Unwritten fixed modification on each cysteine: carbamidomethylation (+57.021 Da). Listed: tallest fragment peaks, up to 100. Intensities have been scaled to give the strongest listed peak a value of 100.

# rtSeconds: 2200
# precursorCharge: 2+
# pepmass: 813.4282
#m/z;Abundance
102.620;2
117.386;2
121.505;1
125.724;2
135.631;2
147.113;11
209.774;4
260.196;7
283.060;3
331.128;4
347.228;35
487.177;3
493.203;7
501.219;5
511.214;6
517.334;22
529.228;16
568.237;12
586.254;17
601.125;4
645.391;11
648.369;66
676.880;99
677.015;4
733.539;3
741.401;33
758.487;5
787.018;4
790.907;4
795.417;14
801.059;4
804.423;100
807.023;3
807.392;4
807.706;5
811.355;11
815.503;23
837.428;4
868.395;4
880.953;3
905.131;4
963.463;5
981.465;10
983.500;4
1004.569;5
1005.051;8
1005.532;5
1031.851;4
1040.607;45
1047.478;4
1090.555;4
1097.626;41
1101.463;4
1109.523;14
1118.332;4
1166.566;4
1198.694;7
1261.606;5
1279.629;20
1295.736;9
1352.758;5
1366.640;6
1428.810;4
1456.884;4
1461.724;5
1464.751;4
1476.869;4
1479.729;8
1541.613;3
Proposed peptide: GSEGPTGPQGLQGLSIK 99%
Chemical formula: C69H116N20O25
Calculated mass: 1624.8420 Da
Precursor error: -0.1 ppm
Explained intensity: 82%
Bond coverage: 14 of 16
Neutral mass: 1624.842 Da
Residues whose order the peaks leave open: G1-S2, P8-Q9
Identified fragments: 147.113 y1; 260.196 y2; 347.228 y3; 517.334 y5; 645.391 y6; 758.487 y7; 815.503 y8; 1040.607 y10; 1097.626 y11; 1198.694 y12; 1295.736 y13; 648.369 y13²⁺; 1352.758 y14; 676.880 y14²⁺; 741.401 y15²⁺; 331.128 b4; 529.228 b6; 586.254 b7; 811.355 b9; 868.395 b10; 981.465 b11; 1109.523 b12; 1166.566 b13; 1279.629 b14; 1366.640 b15; 1479.729 b16; 1464.751 y15-NH3; 511.214 b6-H2O; 568.237 b7-H2O; 963.463 b11-H2O; 1261.606 b14-H2O; 1461.724 b16-H2O; 804.423 precursor-H2O²⁺

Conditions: Recorded for this sample: run type: standard. Note that fragmentation was by HCD. Sample: chemically synthesised peptides.